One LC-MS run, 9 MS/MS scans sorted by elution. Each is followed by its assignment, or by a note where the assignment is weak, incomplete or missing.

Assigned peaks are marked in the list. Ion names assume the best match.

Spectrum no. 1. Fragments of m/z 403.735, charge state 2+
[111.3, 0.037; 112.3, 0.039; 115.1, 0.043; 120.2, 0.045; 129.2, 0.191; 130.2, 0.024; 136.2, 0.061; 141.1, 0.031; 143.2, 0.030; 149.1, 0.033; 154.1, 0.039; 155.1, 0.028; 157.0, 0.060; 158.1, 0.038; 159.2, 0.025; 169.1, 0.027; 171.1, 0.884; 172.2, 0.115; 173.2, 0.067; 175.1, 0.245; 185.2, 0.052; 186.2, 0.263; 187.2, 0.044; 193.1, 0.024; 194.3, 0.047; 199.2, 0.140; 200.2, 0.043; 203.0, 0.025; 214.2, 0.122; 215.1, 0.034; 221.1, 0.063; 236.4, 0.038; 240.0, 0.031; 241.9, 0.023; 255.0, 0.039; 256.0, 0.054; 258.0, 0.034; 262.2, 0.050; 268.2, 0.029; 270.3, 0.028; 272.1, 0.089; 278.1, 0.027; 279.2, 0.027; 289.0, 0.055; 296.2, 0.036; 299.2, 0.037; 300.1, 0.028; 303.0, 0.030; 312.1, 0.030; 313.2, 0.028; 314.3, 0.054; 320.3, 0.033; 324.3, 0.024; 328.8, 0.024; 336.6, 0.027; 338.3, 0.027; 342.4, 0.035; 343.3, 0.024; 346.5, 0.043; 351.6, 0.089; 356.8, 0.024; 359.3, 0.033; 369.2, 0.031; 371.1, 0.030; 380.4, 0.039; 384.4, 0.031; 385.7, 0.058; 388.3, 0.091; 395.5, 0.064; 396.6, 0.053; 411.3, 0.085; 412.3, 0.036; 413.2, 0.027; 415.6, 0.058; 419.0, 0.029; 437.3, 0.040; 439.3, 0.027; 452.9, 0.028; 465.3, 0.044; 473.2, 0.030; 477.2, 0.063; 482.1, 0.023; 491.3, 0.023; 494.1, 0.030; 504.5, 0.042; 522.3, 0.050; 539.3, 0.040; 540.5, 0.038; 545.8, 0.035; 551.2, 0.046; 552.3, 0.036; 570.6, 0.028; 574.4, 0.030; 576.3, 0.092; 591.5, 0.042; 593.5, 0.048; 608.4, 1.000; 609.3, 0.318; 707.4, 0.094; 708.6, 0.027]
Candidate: no confident match

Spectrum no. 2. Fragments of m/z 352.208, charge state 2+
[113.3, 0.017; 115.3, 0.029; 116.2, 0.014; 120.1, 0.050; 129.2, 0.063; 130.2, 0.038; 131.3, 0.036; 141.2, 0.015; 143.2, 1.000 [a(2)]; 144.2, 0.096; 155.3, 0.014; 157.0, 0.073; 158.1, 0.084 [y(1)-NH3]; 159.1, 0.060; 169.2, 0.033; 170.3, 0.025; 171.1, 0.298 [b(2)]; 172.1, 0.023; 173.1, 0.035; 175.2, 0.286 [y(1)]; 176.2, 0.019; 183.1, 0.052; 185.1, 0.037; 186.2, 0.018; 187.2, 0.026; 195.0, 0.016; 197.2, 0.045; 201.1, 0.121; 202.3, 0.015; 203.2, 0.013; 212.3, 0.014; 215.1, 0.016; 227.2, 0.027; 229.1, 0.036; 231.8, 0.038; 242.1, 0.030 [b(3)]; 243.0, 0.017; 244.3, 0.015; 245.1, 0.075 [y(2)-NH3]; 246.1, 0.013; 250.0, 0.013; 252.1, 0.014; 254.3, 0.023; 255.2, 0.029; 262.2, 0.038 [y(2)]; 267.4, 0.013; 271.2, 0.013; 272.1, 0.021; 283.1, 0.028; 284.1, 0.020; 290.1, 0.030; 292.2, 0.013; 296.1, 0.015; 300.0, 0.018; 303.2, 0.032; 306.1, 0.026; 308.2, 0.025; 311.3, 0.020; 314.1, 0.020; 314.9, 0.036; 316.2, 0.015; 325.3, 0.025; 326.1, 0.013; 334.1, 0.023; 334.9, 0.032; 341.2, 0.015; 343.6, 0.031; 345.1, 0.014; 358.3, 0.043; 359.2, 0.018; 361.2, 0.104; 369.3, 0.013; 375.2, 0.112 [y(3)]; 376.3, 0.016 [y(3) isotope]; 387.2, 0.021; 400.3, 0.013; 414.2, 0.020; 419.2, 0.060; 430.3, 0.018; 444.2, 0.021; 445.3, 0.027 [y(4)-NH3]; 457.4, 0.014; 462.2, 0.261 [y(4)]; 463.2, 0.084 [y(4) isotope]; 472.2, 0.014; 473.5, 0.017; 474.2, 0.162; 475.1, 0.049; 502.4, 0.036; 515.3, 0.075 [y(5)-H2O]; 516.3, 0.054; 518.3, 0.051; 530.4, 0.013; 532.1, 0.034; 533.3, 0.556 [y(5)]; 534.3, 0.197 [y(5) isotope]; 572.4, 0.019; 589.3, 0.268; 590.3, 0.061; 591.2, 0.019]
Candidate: GLASLSR, probability 80%

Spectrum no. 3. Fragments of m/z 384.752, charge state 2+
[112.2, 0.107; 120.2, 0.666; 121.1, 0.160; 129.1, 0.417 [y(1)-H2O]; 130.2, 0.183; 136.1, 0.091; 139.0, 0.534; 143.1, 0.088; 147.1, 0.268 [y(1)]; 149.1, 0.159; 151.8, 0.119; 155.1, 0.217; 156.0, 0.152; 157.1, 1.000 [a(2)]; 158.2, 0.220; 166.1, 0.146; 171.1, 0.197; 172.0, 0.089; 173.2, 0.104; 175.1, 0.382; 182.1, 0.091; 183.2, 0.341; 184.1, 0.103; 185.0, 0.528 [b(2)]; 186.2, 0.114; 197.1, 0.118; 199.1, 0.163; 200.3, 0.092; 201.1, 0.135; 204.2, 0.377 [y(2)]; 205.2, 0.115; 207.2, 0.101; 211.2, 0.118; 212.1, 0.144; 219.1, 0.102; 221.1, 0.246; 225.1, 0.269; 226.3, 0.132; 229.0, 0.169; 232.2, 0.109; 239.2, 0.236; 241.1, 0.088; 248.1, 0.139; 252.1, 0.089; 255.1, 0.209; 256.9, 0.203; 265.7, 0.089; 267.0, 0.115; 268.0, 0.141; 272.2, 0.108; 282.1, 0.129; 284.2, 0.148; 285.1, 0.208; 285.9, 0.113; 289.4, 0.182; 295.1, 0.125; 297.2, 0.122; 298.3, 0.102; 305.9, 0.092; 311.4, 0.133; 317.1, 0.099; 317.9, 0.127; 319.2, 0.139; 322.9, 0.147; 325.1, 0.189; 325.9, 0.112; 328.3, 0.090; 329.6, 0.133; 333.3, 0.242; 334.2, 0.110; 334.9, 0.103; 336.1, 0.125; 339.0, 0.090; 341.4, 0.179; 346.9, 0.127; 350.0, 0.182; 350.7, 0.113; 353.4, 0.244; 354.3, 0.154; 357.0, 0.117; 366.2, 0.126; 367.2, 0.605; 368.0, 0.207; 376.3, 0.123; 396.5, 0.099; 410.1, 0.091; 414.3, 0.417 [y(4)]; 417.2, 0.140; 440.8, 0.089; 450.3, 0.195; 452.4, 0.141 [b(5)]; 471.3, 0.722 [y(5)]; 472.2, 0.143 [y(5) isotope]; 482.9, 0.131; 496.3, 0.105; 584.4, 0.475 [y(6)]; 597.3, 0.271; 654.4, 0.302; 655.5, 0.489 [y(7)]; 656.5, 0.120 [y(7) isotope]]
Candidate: LALGPIGK, probability 95%

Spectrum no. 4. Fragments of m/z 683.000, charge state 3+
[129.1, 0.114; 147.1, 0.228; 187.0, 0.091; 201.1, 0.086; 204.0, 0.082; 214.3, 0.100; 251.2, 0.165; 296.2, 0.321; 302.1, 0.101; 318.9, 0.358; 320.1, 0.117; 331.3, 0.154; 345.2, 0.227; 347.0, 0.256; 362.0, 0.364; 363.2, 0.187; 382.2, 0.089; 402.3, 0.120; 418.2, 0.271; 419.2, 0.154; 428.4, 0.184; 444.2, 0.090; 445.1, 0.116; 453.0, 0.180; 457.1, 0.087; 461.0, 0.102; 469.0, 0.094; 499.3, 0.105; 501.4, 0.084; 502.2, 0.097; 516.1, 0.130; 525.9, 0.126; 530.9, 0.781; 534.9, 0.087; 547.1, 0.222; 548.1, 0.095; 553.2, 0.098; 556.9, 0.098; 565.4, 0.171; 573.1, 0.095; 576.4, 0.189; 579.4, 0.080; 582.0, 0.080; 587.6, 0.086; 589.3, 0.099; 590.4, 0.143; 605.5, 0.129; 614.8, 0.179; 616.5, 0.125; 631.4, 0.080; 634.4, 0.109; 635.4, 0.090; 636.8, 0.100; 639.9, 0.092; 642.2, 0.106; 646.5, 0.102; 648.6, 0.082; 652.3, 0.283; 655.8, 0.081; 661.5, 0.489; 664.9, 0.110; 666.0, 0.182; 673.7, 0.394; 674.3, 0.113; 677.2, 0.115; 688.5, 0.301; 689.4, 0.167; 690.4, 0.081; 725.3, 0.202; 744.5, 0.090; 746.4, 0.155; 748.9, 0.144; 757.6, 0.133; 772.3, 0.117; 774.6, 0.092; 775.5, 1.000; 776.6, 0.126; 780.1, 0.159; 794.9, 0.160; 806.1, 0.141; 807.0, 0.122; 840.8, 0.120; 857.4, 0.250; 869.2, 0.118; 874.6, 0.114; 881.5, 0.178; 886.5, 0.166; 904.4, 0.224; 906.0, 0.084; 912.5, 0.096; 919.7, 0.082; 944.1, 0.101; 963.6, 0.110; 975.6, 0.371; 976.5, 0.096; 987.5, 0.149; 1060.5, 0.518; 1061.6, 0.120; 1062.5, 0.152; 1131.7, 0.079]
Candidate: not identified

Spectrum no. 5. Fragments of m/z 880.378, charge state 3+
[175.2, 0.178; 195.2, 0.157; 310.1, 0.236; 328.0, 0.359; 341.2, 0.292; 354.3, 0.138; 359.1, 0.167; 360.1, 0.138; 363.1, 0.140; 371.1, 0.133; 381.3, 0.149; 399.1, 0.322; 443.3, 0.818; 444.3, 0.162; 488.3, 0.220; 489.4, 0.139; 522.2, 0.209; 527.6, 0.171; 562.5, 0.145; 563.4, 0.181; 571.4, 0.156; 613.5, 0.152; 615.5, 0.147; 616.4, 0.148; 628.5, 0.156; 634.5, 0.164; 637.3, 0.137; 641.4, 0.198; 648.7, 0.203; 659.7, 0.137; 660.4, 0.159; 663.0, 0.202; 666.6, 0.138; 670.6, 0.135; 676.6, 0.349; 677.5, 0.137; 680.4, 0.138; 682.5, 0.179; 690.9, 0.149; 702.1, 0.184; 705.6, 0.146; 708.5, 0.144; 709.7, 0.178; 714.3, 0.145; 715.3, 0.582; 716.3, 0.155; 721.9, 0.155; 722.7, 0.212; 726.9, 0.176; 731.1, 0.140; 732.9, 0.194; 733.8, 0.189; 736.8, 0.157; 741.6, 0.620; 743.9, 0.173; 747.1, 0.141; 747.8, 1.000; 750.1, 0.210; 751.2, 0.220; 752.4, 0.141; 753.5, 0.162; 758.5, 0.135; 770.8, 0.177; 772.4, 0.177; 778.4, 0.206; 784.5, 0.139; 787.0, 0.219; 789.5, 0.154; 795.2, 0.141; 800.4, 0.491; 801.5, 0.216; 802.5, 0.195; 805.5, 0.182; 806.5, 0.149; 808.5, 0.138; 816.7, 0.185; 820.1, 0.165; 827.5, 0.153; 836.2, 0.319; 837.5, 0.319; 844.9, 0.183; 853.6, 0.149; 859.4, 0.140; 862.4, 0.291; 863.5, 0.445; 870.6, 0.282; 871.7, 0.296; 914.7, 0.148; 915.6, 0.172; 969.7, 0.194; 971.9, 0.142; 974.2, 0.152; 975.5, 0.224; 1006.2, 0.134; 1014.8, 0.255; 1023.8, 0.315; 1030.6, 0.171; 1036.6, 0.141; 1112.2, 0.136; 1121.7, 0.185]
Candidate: no peptide assigned

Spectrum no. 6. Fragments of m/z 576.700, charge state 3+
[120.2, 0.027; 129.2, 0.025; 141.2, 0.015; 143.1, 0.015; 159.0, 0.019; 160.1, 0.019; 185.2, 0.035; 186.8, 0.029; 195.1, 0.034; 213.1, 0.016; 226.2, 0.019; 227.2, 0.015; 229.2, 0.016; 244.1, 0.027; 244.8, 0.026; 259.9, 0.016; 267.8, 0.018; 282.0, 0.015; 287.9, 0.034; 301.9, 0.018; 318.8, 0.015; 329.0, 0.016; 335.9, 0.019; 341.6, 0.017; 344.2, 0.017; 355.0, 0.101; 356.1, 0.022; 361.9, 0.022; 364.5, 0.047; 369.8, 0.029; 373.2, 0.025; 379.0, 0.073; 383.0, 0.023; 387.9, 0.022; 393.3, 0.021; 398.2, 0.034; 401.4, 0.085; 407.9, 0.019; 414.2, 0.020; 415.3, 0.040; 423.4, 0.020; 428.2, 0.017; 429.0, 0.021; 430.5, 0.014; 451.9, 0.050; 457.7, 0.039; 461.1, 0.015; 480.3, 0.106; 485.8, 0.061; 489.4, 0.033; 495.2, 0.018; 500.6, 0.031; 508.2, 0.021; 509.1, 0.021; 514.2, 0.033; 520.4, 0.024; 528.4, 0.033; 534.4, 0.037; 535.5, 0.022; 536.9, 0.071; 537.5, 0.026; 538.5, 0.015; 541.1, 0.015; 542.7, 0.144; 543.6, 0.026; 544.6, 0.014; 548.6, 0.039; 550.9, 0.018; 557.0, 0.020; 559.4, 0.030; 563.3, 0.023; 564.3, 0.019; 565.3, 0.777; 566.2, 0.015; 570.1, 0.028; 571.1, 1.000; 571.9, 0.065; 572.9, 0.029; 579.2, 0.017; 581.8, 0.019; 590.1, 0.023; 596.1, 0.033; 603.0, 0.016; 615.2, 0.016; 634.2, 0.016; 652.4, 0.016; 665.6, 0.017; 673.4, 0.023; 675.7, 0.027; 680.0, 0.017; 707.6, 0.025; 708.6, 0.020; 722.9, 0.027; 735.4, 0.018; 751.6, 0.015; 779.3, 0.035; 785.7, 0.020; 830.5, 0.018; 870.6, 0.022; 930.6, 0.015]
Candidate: unknown

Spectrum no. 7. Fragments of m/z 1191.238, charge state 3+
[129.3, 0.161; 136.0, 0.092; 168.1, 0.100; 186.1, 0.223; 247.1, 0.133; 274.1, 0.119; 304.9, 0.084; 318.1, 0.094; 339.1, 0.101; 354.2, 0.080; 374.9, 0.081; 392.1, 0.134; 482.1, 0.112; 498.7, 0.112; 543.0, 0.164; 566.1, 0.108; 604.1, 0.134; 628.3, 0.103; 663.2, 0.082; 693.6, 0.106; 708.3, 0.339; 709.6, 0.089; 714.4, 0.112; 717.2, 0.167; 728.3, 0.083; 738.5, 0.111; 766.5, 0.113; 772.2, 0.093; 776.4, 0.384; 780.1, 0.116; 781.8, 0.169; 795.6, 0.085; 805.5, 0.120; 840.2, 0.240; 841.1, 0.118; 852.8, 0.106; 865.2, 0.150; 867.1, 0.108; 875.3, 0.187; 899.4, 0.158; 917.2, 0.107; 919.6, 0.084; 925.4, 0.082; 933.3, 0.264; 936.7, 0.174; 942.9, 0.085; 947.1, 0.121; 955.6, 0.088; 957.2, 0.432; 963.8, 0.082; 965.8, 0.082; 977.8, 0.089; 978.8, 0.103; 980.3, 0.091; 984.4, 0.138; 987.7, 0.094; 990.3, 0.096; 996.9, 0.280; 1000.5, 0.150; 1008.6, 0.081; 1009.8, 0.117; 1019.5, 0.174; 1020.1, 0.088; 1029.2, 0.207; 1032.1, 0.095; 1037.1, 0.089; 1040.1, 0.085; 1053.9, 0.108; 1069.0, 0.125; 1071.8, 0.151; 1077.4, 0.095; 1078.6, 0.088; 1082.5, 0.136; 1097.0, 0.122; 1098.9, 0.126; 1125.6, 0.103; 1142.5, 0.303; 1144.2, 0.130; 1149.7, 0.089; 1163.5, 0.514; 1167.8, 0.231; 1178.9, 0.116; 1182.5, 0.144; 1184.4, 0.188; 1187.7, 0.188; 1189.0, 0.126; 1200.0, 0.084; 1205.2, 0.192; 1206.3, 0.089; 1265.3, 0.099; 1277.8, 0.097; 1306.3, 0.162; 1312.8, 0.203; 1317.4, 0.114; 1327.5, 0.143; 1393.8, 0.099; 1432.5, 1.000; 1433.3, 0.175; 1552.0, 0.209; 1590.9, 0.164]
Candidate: no peptide assigned

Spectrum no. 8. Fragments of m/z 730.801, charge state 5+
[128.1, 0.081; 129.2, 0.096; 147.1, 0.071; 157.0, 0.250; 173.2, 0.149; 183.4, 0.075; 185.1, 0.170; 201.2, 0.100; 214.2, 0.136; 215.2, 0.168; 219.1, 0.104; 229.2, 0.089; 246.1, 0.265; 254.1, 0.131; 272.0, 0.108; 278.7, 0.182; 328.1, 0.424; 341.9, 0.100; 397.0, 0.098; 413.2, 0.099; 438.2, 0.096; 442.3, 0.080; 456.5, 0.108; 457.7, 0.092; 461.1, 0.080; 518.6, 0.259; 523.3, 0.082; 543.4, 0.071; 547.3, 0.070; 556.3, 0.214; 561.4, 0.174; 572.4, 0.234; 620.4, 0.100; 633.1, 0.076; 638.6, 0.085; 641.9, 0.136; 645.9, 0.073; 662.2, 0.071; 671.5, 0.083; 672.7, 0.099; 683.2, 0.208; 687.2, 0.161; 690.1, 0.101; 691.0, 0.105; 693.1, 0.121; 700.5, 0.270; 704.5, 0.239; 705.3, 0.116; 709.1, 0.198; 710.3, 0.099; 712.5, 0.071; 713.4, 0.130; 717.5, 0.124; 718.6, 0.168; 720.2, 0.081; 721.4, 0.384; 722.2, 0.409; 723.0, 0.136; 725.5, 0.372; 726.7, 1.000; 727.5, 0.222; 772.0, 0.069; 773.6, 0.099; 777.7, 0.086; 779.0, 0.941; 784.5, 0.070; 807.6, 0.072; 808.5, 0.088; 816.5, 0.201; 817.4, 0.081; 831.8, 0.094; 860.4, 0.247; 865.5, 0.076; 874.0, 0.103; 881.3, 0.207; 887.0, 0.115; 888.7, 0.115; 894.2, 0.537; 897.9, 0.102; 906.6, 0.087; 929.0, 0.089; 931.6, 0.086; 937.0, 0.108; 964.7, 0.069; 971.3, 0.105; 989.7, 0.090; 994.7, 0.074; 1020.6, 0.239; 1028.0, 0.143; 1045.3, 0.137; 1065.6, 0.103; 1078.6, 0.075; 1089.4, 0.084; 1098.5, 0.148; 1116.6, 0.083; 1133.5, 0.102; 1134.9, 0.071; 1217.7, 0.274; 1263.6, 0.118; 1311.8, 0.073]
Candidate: unassigned

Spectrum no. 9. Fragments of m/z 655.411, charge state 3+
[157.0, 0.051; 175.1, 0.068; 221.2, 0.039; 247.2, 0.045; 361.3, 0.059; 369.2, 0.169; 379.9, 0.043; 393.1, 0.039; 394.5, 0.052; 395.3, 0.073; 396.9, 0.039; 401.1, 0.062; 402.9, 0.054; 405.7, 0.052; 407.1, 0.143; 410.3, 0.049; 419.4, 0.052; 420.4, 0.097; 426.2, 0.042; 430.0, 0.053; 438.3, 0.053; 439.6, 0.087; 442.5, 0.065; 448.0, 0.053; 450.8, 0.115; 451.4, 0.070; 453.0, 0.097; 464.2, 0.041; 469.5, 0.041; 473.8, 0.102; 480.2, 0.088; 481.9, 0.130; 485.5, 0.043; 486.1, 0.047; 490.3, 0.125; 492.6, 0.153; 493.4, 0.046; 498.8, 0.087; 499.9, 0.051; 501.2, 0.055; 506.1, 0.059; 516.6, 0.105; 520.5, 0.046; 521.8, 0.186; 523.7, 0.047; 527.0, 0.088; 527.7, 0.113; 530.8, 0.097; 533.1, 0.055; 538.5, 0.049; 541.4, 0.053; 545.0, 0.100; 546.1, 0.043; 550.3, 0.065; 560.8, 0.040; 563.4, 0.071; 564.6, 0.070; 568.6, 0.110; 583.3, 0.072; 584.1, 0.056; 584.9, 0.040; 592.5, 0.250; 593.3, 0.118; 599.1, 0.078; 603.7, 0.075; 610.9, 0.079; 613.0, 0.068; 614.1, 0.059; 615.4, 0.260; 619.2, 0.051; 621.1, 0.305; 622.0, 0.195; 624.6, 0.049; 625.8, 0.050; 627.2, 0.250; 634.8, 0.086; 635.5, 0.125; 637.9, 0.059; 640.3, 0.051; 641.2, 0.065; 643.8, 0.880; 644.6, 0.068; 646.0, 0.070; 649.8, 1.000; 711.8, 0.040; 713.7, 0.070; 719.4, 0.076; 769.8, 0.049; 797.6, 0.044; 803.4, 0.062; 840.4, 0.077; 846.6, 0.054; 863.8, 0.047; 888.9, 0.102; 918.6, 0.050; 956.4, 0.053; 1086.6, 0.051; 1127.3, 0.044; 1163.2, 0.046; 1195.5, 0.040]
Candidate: unidentified

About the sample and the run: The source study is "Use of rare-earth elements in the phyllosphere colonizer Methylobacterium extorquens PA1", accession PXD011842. Source species: Methylorubrum extorquens PA1. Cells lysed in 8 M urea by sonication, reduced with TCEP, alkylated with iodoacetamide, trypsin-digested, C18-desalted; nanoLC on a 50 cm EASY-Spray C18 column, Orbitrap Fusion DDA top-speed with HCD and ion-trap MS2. Conditions of this sample: strain: PA1; material: bacterial cells; setting: in planta (Arabidopsis thaliana phyllosphere). Digestion protease: trypsin. Instrument: Orbitrap Fusion, HCD. Expect fragment mass errors of up to 0.5 m/z.